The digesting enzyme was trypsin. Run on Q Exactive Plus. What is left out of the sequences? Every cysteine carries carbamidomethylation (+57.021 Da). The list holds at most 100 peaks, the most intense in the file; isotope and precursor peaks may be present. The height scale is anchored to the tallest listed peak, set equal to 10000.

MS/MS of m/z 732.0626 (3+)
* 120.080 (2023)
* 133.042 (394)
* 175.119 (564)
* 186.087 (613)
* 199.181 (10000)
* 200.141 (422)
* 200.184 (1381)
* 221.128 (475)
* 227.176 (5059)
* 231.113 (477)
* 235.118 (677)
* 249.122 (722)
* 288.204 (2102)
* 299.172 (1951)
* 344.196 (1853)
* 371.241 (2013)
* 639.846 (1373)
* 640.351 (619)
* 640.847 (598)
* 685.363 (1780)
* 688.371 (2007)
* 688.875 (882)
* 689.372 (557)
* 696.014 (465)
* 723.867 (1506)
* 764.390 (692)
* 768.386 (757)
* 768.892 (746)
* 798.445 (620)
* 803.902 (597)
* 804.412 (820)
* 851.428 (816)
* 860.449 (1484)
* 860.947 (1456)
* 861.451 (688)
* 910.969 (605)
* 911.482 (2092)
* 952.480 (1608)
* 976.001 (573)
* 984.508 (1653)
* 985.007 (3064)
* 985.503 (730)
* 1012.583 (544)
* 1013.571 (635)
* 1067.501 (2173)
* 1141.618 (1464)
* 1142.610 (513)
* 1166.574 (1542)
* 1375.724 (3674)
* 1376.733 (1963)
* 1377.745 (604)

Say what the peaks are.
120.080 = immonium F | 133.042 = immonium C(cam) | 175.119 = y1 | 186.087 = int NA | 199.181 = a2 | 200.184 = a2 13C | 221.128 = int FT-CO | 227.176 = b2 | 231.113 = int FT-H2O | 235.118 = int PH | 249.122 = int FT | 299.172 = int INA | 371.241 = y3 | 639.846 = y11++ | 640.351 = y11++ 13C | 640.847 = y11++ 13C2 | 685.363 = y6 | 688.371 = y12++ | 688.875 = y12++ 13C | 689.372 = y12++ 13C2 | 768.386 = y13++ | 768.892 = y13++ 13C | 798.445 = y7 | 803.902 = y14++ | 851.428 = y15-H2O++ | 860.449 = y15++ | 860.947 = y15++ 13C | 861.451 = y15++ 13C2 | 910.969 = y16++ | 952.480 = b17-NH3++ | 976.001 = y17-NH3++ | 984.508 = y17++ | 985.007 = y17++ 13C | 985.503 = y17++ 13C2 | 1012.583 = y9 | 1141.618 = y10 | 1375.724 = y12 | 1376.733 = y12 13C | 1377.745 = y12 13C2

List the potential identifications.
LIFTLACPHETLINAEPVR - 0.99

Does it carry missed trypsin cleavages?
Zero.

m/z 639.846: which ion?
The ion y11++ gives the peak at m/z 639.846; it corresponds to the last 11 residues (HETLINAEPVR), charge 2+.